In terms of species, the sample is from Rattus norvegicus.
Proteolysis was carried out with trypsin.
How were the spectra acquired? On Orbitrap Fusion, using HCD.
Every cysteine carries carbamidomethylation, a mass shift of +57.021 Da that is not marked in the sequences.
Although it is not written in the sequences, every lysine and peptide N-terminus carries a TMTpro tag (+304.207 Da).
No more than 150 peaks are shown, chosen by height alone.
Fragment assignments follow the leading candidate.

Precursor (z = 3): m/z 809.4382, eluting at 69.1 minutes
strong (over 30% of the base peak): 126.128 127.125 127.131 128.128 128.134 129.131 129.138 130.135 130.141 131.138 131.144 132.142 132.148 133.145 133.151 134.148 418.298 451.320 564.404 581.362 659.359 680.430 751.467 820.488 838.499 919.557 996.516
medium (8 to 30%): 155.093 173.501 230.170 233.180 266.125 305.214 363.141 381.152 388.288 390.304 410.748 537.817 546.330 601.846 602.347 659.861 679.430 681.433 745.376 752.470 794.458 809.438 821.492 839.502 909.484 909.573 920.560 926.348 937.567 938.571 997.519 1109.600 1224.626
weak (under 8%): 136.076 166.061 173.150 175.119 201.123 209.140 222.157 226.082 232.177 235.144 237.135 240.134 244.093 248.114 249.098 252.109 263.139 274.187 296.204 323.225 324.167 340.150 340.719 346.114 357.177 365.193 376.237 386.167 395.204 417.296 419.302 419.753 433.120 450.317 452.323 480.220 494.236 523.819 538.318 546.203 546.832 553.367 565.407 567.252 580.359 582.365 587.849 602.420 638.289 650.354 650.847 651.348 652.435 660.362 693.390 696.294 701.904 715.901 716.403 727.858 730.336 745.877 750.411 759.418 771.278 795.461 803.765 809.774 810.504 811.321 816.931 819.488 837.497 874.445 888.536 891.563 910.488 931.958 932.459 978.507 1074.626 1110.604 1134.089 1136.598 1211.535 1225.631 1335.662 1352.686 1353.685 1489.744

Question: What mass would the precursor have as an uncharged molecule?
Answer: 2425.293 Da, where the mass equals 3 times (m/z − 1.00728).

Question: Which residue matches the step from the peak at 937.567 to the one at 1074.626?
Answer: The residue matching the gap of 137.059 is histidine (H), residue mass 137.059.

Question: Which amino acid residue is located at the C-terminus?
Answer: Residue: lysine (K).

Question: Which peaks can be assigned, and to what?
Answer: 126.128 = reporter ion, 127.125 = reporter ion, 127.131 = reporter ion, 128.128 = reporter ion, 128.134 = reporter ion, 129.131 = reporter ion, 129.138 = reporter ion, 130.135 = reporter ion, 130.141 = reporter ion, 131.138 = reporter ion, 131.144 = reporter ion, 132.142 = reporter ion, 132.148 = reporter ion, 133.145 = reporter ion, 133.151 = reporter ion, 134.148 = reporter ion, 136.076 = Imm-Y, 201.123 = LS internal, 209.140 = VH-CO internal, 235.144 = YV-CO internal, 237.135 = VH internal, 244.093 = QD internal, 263.139 = YV internal, 266.125 = HQ internal, 305.214 = tag ion, 324.167 = SVH internal, 357.177 = QDL internal, 365.193 = VHQ internal, 381.152 = HQD internal, 390.304 = a1, 395.204 = ASVH internal, 418.298 = b1, 419.302 = b1 M+1, 433.120 = SDDD internal, 451.320 = y1, 452.323 = y1 M+1, 480.220 = VHQD internal, 494.236 = HQDL internal, 537.817 = b7 2+, 538.318 = b7 2+ M+1, 553.367 = a2, 564.404 = y2, 565.407 = y2 M+1, 581.362 = b2, 582.365 = b2 M+1, 601.846 = b8 2+, 602.347 = b8 2+ M+1, 650.354 = b9-H2O 2+, 650.847 = b9-NH3 2+, 651.348 = b9-NH3 2+ M+1, 652.435 = a3, 659.359 = b9 2+, 659.861 = b9 2+ M+1, 660.362 = b9 2+ M+2, 679.430 = y3, 680.430 = b3, 681.433 = b3 M+1, 715.901 = b10 2+, 716.403 = b10 2+ M+1, 745.376 = y10 2+, 745.877 = y10 2+ M+1, 750.411 = b11-H2O 2+, 751.467 = b4, 752.470 = b4 M+1, 759.418 = b11 2+, 794.458 = y4, 795.461 = y4 M+1, 803.765 = prec-NH3 3+, 809.438 = prec 3+, 809.774 = prec 3+ M+1, 810.504 = a5, 816.931 = b12 2+, 820.488 = b5-H2O, 821.492 = b5-H2O M+1, 838.499 = b5, 839.502 = b5 M+1, 874.445 = b13 2+, 909.484 = y5, 909.573 = a6, 910.488 = y5 M+1, 919.557 = b6-H2O, 920.560 = b6-H2O M+1, 931.958 = b14 2+, 932.459 = b14 2+ M+1, 937.567 = b6, 938.571 = b6 M+1, 978.507 = y6-H2O, 996.516 = y6, 997.519 = y6 M+1, 1074.626 = b7, 1109.600 = y7, 1110.604 = y7 M+1, 1224.626 = y8, 1225.631 = y8 M+1, 1335.662 = y9-NH3, 1352.686 = y9, 1353.685 = y9 M+1, 1489.744 = y10

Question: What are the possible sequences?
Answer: IYVASVHQDLSDDDIK (99%)

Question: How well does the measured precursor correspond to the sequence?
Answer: Calculated m/z 809.4401 implies an error of -2.4 ppm.

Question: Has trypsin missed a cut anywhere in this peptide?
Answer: None were missed.

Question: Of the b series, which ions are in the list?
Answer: b1, b2, b3, b4, b5, b6, b7, b8, b9, b10, b11, b12, b13 and b14.